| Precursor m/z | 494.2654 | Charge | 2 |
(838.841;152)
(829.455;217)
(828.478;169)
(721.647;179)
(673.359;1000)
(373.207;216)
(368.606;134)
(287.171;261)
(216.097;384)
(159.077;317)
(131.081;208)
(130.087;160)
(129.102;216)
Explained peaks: 131.081 a2, 159.077 b2, 216.097 b3, 673.359 y7, 829.455 y9
Plausible peptides:
1) TGGVGGEIAAR, strong
PTMs: none
Molecular formula: C40H70N14O15
Monoisotopic mass: 986.5145 Da
Error: +1.8 ppm
Explained intensity: 59%
Cleavages seen: 3 of 10
Taxon: Eubacterium maltosivorans
Precursor neutral mass: 986.516 Da

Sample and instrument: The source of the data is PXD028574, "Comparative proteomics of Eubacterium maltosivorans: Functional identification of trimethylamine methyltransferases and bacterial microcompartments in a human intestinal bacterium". Sample species: Eubacterium maltosivorans. Experimental condition: material: cells; medium: basal medium with 2.5 g/L peptone and 2.5 g/L yeast extract; time: late exponential phase. The peptides result from digestion with trypsin. Instrument: Orbitrap Exploris 480; fragmentation: HCD.